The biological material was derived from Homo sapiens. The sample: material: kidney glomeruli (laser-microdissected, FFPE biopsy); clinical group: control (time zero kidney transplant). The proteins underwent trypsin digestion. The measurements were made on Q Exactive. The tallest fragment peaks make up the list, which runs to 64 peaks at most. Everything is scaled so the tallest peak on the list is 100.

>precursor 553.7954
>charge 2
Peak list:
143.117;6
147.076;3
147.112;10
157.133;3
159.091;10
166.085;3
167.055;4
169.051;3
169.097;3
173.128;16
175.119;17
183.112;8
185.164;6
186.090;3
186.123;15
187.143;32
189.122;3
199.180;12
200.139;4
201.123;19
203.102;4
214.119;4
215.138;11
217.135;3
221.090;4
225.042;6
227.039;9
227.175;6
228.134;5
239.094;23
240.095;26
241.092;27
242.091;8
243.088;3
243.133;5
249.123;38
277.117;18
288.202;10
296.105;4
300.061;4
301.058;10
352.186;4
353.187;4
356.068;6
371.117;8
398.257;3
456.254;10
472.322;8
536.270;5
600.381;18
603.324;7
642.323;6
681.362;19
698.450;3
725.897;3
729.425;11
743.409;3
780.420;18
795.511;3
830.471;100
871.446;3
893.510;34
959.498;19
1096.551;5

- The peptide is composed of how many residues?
  It contains 9 residues.

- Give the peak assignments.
  y(2) at 288.202; y(4) at 472.322; y(5) at 600.381; y(6) at 729.425; y(7) at 830.471; b(2) at 277.117; a(2) at 249.123

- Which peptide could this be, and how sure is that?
  FETEQALRL, 0.99

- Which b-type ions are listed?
  b2.

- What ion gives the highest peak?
  Ion: y(7). m/z: 830.471. Corresponds to the last 7 residues (TEQALRL), charge 1+.

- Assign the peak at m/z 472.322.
  The peak at m/z 472.322 is y(4): the last 4 residues (ALRL), charge 1+.